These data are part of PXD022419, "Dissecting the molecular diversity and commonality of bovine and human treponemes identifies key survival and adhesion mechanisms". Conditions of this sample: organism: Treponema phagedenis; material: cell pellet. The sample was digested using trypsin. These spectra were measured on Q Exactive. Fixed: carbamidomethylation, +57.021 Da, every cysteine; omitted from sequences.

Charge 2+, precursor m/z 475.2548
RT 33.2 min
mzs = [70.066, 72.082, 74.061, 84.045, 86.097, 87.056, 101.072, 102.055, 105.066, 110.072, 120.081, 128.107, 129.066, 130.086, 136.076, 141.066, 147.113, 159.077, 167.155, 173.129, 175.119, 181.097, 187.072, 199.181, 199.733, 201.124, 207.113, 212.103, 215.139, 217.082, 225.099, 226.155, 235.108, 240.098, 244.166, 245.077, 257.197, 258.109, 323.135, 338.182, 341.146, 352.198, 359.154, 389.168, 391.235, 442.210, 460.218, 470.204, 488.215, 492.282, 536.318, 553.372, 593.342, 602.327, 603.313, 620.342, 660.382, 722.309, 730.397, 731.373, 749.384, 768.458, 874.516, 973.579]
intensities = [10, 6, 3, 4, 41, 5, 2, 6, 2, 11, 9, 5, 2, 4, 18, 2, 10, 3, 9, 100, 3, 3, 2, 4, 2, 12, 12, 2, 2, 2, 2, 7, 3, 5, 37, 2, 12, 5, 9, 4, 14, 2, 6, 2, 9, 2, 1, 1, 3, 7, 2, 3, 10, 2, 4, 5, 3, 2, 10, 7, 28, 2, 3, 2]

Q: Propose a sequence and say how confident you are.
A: SIEQTFPK, 0.99

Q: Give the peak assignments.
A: 147.113 y1; 244.166 y2; 391.235 y3; 492.282 y4; 620.342 y5; 749.384 y6; 201.124 b2; 130.086 y1-NH3; 226.155 y2-H2O; 602.327 y5-H2O; 603.313 y5-NH3; 731.373 y6-H2O; 173.129 a2; 240.098 internal EQ-H2O; 258.109 internal EQ; 341.146 internal EQT-H2O; 359.154 internal EQT; 70.066 imm P; 74.061 imm T; 84.045 imm E-H2O; 86.097 imm L/I; 101.072 imm Q; 102.055 imm E; 120.081 imm F